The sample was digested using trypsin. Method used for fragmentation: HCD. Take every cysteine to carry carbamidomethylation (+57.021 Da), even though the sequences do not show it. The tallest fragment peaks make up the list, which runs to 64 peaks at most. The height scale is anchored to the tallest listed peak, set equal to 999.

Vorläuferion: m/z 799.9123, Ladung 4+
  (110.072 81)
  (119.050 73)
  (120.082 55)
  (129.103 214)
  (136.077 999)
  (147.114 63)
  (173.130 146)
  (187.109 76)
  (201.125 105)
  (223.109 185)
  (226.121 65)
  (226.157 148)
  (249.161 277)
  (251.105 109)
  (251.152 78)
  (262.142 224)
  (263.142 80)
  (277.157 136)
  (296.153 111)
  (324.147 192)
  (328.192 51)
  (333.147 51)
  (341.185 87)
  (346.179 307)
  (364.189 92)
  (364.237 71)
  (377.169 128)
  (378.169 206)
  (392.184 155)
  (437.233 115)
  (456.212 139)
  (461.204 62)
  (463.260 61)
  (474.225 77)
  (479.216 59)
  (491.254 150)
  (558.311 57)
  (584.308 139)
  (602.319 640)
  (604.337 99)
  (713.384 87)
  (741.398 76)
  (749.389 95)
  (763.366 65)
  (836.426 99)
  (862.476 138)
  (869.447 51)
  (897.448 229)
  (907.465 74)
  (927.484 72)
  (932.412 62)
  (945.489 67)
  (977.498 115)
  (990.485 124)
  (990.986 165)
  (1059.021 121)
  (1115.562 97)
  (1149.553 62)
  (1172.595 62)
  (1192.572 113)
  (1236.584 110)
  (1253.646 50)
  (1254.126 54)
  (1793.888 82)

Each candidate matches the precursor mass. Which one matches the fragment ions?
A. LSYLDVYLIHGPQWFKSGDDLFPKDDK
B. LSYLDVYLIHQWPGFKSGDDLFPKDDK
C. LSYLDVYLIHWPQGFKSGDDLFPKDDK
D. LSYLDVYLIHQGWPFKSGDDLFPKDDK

Answer: C
b and y ions matched in the spectrum: 16 for A, 16 for B, 18 for C and 16 for D.

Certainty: 99%
Peak identities: H immonium 110.072; F immonium 120.082; y(1)-H2O 129.103; Y immonium 136.077; y(1) 147.114; a(2) 173.130; b(2) 201.125; internal SY-CO 223.109; internal PQ 226.121; internal PK 226.157; internal YL-CO 249.161; internal SY 251.105; internal IH 251.152; y(2) 262.142; internal VY 263.142; internal YL 277.157; internal HW-CO 296.153; internal HW 324.147; internal LDV 328.192; internal PKD 341.185; b(3)-H2O 346.179; b(3) 364.189; internal LIH 364.237; y(3) 377.169; internal DVY 378.169; internal YLD 392.184; internal IHW 437.233; internal PKDD 456.212; internal SYLD 479.216; internal YLDV 491.254; internal PQGFK 558.311; y(5)-H2O 584.308; y(5) 602.319; y(6) 749.389; b(7)-H2O 836.426; y(7) 862.476; y(16)^2 897.448; y(23)^3 907.465; y(8) 977.498; y(17)^2 990.485; y(17)^2 iso1 990.986; y(18)^2 1059.021; y(19)^2 1115.562; y(10) 1149.553; y(11) 1236.584; y(21)^2 1253.646; y(16) 1793.888